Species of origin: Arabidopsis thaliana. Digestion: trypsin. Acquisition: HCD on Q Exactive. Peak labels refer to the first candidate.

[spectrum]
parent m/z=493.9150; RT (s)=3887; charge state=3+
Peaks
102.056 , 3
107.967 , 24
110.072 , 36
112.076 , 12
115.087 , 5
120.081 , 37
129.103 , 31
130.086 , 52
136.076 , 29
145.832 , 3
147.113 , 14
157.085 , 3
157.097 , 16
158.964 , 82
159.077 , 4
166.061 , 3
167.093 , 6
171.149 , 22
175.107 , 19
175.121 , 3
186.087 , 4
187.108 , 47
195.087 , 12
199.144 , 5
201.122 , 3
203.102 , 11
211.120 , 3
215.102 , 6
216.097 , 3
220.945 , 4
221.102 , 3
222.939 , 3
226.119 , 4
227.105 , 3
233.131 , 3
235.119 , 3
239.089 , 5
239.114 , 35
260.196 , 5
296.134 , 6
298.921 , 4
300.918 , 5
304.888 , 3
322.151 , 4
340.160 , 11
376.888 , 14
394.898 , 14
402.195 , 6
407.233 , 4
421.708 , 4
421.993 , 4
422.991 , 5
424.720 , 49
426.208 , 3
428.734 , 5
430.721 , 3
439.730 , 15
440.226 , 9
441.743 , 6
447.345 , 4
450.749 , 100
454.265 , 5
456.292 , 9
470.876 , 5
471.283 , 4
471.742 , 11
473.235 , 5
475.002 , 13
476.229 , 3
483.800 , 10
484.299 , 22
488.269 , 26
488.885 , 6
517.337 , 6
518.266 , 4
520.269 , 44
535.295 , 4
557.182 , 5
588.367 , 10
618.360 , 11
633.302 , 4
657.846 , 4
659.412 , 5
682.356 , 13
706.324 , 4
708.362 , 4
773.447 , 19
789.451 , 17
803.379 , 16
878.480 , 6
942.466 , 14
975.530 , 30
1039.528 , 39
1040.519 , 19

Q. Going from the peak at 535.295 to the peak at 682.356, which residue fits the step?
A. The gap is 147.061, which matches phenylalanine (F), residue mass 147.068.

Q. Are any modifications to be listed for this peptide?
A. Yes, the peptide has oxidation on M10.

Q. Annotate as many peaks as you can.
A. 147.113 -> y1 +K, 260.196 -> y2 +I, 407.233 -> y3 +M[+15.9949], 535.295 -> y4 +Q, 682.356 -> y5 +F, 942.466 -> y7 +PY, 471.742 -> y7^2+, 1039.528 -> y8 +P, 520.269 -> y8^2+, 203.102 -> b2 +TT, 129.103 -> y1-H2O, 130.086 -> y1-NH3, 518.266 -> y4-NH3, 618.360 -> y5-CH4SO, 878.480 -> y7-CH4SO, 975.530 -> y8-CH4SO, 488.269 -> y8-CH4SO^2+, 175.107 -> a2, 322.151 -> int TTH-H2O, 340.160 -> int TTH, 633.302 -> int PPYFQ, 110.072 -> imm. H, 120.081 -> imm. F, 136.076 -> imm. Y

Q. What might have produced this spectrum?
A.
1. TTTHPPYFQM[+15.9949]IK (almost certain)